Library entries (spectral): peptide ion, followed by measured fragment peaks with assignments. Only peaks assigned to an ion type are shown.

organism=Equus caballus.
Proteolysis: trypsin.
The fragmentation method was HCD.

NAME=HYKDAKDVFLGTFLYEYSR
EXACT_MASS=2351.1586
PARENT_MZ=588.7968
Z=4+
717.320:100 y5,554.256:56 y4,425.214:42 y3,175.119:33 y1
301.129:29 b2,830.402:25 y6,233.165:22 int(FL-28),273.134:22 a2
265.118:16 int(YE-28),293.113:13 int(YE),158.092:12 y1-17,245.125:12 y2-17
679.345:12 b12-18^2+,249.159:10 int(LY-28),262.150:9 y2,609.315:9 b10^2+
552.777:9 b9^2+,536.243:8 y4-18,261.160:8 int(FL),688.353:8 b12^2+
408.188:7 y3-17,957.482:6 b8,977.471:5 y7,544.253:5 b4
752.884:5 b13-18^2+,171.112:5 int(LG),1104.544:4 b9,761.885:4 b13^2+
143.118:4 int(LG-28),277.156:4 int(LY),479.242:4 b8^2+
//
Probability: 0.99

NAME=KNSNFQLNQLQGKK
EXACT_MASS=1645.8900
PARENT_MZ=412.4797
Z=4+
427.193:100 b4-17,332.229:82 y3,147.113:80 y1,573.371:75 y5
443.262:70 y4-17,444.217:59 b4,356.192:54 int(QLN),591.289:50 b5
460.288:45 y4,226.118:43 b2-17,684.406:42 y6-17,815.474:40 y7
442.277:40 y4-18,330.177:35 b3,243.145:32 b2,574.265:29 b5-17
314.183:26 int(QGK),701.434:26 y6,313.152:24 b3-17,275.208:24 y2
312.167:21 b3-18
//
Probability: 0.99

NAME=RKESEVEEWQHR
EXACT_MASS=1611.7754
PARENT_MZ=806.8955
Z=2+
798.383:100 parent-17^2+,175.119:81 y1,1438.683:24 b11,626.317:21 y4
797.883:21 parent-18^2+,987.477:20 b8,1199.539:19 y9,157.109:12 y1-18
983.469:11 y7,755.353:11 y5,630.322:11 b5,414.246:11 b3
719.835:10 b11^2+,158.093:10 y1-17,1173.551:8 b9,295.151:8 y2-17
1328.590:8 y10,1301.607:8 b10,312.176:7 y2,285.202:6 b2
//
Probability: 0.99

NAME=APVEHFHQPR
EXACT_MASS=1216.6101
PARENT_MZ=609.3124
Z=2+
684.358:100 y5,821.417:93 y6,537.290:87 y4,950.461:70 y7
169.097:64 b2,272.172:61 y2,141.102:49 a2,1049.531:45 y8
573.795:41 y9^2+,400.230:38 y3,169.134:37 int(PV-28),411.212:29 y6^2+
250.155:25 b3-18,326.171:22 int(PVE),197.129:22 int(PV),285.135:21 int(HF)
175.119:21 y1,466.728:20 y7-18^2+,267.108:19 int(EH),266.124:19 int(HQ)
249.099:18 int(EH-18),413.192:16 int(FHQ),475.734:15 y7^2+,268.166:15 b3
255.145:13 y2-17,534.269:13 b5,366.178:12 int(VEH),397.208:12 b4
463.232:9 int(PVEH),932.441:9 y7-18,414.177:9 int(EHF),506.275:9 a5
681.332:8 b6,525.267:8 y8^2+,257.140:8 int(HF-28),520.264:8 y4-17
550.254:7 int(HFHQ),383.205:7 y3-17,946.453:7 b8,804.395:6 y6-17
667.328:6 y5-17,818.395:6 b7,600.806:6 parent-17^2+,653.344:5 a6
1146.580:5 y9,382.220:5 y3-18,790.395:5 a7,747.357:5 int(PVEHFH)
565.286:5 y9-17^2+,600.305:5 parent-18^2+,396.167:4 int(EHF-18),158.092:4 y1-17
369.214:4 a4
//
Probability: 0.99

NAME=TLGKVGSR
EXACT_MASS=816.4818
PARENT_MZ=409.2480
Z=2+
603.357:100 y6,187.144:96 a2,418.241:39 y4,319.172:21 y3
186.124:20 int(GK),175.119:17 y1,302.182:17 y6^2+,358.724:9 y7^2+
143.118:9 int(LG-28),215.139:9 b2,546.334:8 y5,586.331:8 y6-17
158.092:4 y1-17,401.212:4 y4-17,716.442:2 y7,273.671:2 y5^2+
302.148:2 y3-17,285.192:2 int(GKV),585.349:2 y6-18,299.207:1 int(LGK)
262.149:1 y2,171.114:1 int(LG),342.212:1 int(GKVG),157.108:1 y1-18
//
Probability: 0.99

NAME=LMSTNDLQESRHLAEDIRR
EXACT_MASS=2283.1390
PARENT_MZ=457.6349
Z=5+
222.655:100 y3^2+,175.119:53 y1,217.137:32 a2,618.323:23 y15^3+ isotope
503.933:20 y12^3+,617.984:16 y15^3+,541.963:16 y13^3+ isotope,580.303:15 y14^3+ isotope
541.628:14 y13^3+,161.092:11 int(ST-28),579.970:11 y14^3+,418.233:10 y10^3+
230.077:9 int(ND),418.155:8 int(STND),189.086:7 int(ST),461.581:7 y11^3+ isotope
461.247:7 y11^3+,171.076:7 int(ST-18),746.885:7 y12-17^2+,505.280:6 y8^2+
245.131:6 b2,755.398:6 y12^2+,742.381:5 y6-17,444.300:5 y3
682.853:5 y11-17^2+,280.169:5 y4^2+,331.124:5 int(TND),380.208:5 y6^2+
651.667:5 y16^3+,759.408:5 y6
//
Probability: 0.99